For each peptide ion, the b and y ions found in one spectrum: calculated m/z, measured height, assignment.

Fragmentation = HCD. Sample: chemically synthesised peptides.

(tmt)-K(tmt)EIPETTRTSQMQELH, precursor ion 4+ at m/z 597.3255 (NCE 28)
BEGIN PEAKS
156.077 100 [y1];
269.161 19 [y2];
294.218 2 [b1(2+)];
358.739 13 [b2(2+)];
398.203 2 [y3];
415.281 22 [b3(2+)];
471.954 2 [b8(3+)];
528.329 5 [b5(2+)];
577.333 10 [b11(3+)];
578.853 1 [b6(2+)];
621.013 11 [b12(3+)];
663.700 21 [b13(3+)];
666.322 4 [y11(2+)];
706.714 87 [b14(3+)];
744.408 44 [b15(3+)];
779.370 7 [y13(2+)];
931.016 1 [b12(2+)];
995.046 1 [b13(2+)];
1059.567 11 [b14(2+)]
END PEAKS

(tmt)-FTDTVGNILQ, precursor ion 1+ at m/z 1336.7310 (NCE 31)
BEGIN PEAKS
260.160 2 [y2];
377.239 10 [b1];
478.286 7 [b2];
593.313 59 [b3];
694.361 43 [b4];
793.429 39 [b5];
850.451 25 [b6];
964.494 100 [b7];
1077.578 64 [b8];
1190.662 37 [b9]
END PEAKS

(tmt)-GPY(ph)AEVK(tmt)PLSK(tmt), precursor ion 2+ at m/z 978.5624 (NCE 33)
BEGIN PEAKS
287.192 48 [b1];
376.276 36 [y1];
463.308 21 [y2];
565.389 8 [y6(2+)];
642.344 15 [b7(2+)];
673.445 100 [y4];
698.311 6 [b4];
747.412 16 [b9(2+)];
827.354 26 [b5];
835.470 39 [y10(2+)];
926.422 21 [b6];
1030.703 27 [y5];
1129.771 16 [y6];
1258.813 8 [y7];
1283.680 54 [b7];
1329.851 6 [y8];
1493.817 12 [b9];
1669.933 10 [y10]
END PEAKS

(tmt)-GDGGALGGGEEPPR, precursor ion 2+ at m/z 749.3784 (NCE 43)
BEGIN PEAKS
175.119 40 [y1];
272.172 10 [y2];
287.192 8 [b1];
369.224 100 [y3];
402.219 31 [b2];
459.240 5 [b3];
498.267 11 [y4];
516.262 14 [b4];
587.299 34 [b5];
684.331 2 [y6];
700.383 16 [b6];
741.353 3 [y7];
757.404 8 [b7];
798.374 7 [y8];
814.426 7 [b8];
871.447 10 [b9];
911.458 3 [y9];
982.495 2 [y10];
1000.490 13 [b10];
1039.517 1 [y11];
1096.538 15 [y12];
1129.532 7 [b11];
1211.565 1 [y13];
1323.638 1 [b13]
END PEAKS

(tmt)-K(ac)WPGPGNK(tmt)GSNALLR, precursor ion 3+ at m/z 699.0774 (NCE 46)
BEGIN PEAKS
175.119 45 [y1];
288.203 5 [y2];
293.681 4 [b2(2+)];
342.208 1 [b3(2+)];
400.276 100 [b1];
401.287 17 [y3];
472.324 6 [y4];
544.343 2 [y8(2+)];
586.367 27 [y5];
601.364 2 [y9(2+)];
673.399 2 [y6];
678.401 5 [y11(2+)];
683.408 4 [b3];
706.912 4 [y12(2+)];
730.421 9 [y7];
740.429 8 [b4];
755.439 8 [y13(2+)];
812.454 3 [b11(2+)];
894.503 1 [b6];
1008.546 1 [b7];
1258.743 2 [y10];
1412.817 2 [y12];
1509.858 3 [b10]
END PEAKS

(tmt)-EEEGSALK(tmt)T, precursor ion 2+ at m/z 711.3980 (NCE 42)
BEGIN PEAKS
359.213 67 [b1];
477.323 44 [y2];
488.255 64 [b2];
590.407 23 [y3];
617.298 55 [b3];
651.869 16 [b8(2+)];
661.445 10 [y4];
674.319 35 [b4];
748.477 8 [y5];
761.352 86 [b5];
805.498 21 [y6];
832.389 100 [b6];
934.541 14 [y7];
945.473 47 [b7];
1063.583 9 [y8]
END PEAKS

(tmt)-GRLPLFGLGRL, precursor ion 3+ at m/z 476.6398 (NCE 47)
BEGIN PEAKS
132.102 7 [y1];
222.150 100 [b2(2+)];
258.169 1 [y5(2+)];
278.692 4 [b3(2+)];
287.192 19 [b1];
327.218 10 [b4(2+)];
345.224 19 [y3];
383.760 13 [b5(2+)];
443.293 29 [b2];
457.295 10 [b6(2+)];
458.309 6 [y4];
485.805 32 [b7(2+)];
515.330 32 [y5];
542.347 4 [b8(2+)];
570.858 6 [b9(2+)];
662.398 45 [y6];
766.514 3 [b5];
775.482 9 [y7];
872.535 17 [y8];
970.604 4 [b7];
985.619 3 [y9]
END PEAKS

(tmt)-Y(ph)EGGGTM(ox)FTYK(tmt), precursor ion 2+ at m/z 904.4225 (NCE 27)
BEGIN PEAKS
376.276 100 [y1];
473.200 40 [b1];
539.339 46 [y2];
602.242 55 [b2];
640.387 31 [y3];
659.264 16 [b3];
716.285 14 [b4];
773.307 13 [b5];
787.455 23 [y4];
874.355 10 [b6];
934.491 10 [y5];
1021.390 9 [b7];
1035.538 5 [y6];
1092.560 7 [y7];
1149.581 5 [y8];
1168.458 10 [b8];
1206.603 16 [y9];
1269.506 4 [b9];
1335.645 10 [y10];
1432.569 10 [b10]
END PEAKS

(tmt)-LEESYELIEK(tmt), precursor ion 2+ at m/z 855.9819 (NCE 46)
BEGIN PEAKS
343.254 90 [b1];
376.276 59 [y1];
472.297 100 [b2];
505.318 33 [y2];
601.339 90 [b3];
618.402 16 [y3];
688.371 87 [b4];
731.486 10 [y4];
851.435 40 [b5];
860.529 3 [y5];
980.477 69 [b6];
1093.562 10 [b7];
1206.646 2 [b8]
END PEAKS